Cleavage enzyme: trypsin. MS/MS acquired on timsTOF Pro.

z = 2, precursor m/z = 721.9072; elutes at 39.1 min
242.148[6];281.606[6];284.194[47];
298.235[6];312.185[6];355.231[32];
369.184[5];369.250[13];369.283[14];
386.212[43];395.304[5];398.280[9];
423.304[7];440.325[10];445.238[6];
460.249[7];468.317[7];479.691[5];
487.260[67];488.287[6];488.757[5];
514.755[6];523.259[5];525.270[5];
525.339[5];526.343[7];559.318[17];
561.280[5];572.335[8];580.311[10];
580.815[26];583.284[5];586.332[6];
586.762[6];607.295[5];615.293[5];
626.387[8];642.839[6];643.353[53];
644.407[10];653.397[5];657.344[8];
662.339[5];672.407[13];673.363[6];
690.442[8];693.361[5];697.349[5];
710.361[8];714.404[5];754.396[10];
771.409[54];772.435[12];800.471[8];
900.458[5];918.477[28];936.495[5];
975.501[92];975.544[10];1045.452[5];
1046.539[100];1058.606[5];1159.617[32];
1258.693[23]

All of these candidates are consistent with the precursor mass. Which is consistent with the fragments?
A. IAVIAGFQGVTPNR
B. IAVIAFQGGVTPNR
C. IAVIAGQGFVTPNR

Result: A, IAVIAGFQGVTPNR.

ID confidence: very high
Ions assigned:
1046.539  y10
975.501  y9
487.260  y4
771.409  y7
643.353  y6
284.194  b3
386.212  y3
355.231  internal-AVIA
1159.617  y11
918.477  y8
1258.693  y12
672.407  b7
580.311  y11^2
754.396  y7-NH3
440.325  a5
800.471  b8
468.317  b5
242.148  internal-IAG
586.332  y5
369.184  y3-NH3
900.458  y8-H2O
525.339  b6